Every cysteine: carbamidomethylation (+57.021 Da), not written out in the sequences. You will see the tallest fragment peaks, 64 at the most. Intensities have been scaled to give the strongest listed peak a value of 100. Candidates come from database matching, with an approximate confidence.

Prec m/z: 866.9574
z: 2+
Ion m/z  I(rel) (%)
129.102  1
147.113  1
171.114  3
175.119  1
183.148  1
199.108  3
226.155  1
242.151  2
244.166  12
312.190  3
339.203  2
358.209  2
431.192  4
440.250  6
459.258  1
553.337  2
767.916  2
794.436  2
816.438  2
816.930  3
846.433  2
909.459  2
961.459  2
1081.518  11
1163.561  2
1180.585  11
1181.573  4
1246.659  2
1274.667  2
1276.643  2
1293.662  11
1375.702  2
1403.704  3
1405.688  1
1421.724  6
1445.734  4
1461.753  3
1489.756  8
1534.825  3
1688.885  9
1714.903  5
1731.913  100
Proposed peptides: {"TPIQIVGDDLTVTNPK with a sodium ion in place of a proton (+21.982 Da) (unlocalised)": 0.90}
Annotation:
y1-H2O: 129.10
y1: 147.11
a2: 171.11
b2: 199.11
y2-H2O: 226.16
int(IQ): 242.15
y2: 244.17
b3: 312.19
int(PIQ): 339.20
y3: 358.21
b4: 440.25
y4: 459.26
b5: 553.34
y14²⁺: 767.92
y15²⁺: 816.44
b8: 846.43
b9: 961.46
y10: 1081.52
y11-NH3: 1163.56
y11: 1180.59
b12: 1274.67
y12-NH3: 1276.64
y12: 1293.66
b13: 1375.70
y13-H2O: 1403.70
y13: 1421.72
a14: 1461.75
b14: 1489.76
y14: 1534.83

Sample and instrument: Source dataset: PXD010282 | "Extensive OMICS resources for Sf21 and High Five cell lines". Species in the dataset: Spodoptera frugiperda and Trichoplusia ni. Experimental condition: strain: High Five; material: cells; extract: tryptic peptides, high pH reversed-phase prefractionated; method: MaxQuant Andromeda peak list, HCD FTMS. The peptides come from proteins digested with trypsin. Charge deconvolution was applied to those fragments whose charge was readable.